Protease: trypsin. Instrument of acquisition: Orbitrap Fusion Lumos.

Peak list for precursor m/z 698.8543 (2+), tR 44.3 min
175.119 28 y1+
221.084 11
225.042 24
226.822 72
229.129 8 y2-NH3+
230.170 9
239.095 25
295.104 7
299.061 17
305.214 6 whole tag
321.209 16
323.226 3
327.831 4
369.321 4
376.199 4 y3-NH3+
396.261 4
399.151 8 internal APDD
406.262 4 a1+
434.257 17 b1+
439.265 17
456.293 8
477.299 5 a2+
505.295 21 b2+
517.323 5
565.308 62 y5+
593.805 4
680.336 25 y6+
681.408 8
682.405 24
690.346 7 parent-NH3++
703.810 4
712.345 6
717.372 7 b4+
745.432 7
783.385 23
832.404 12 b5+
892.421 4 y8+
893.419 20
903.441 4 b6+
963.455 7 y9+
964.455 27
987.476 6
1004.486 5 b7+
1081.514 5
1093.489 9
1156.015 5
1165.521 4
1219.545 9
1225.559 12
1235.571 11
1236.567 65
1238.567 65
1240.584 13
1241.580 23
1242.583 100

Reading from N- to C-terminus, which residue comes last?
R (arginine).

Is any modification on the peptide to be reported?
Yes, the peptide carries a TMTpro tag on the N-terminus.

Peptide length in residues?
It has 10 residues.

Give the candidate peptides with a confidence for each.
(+304.21)-EAPDDATFAR
Confidence: 99%
Other contenders: none in contention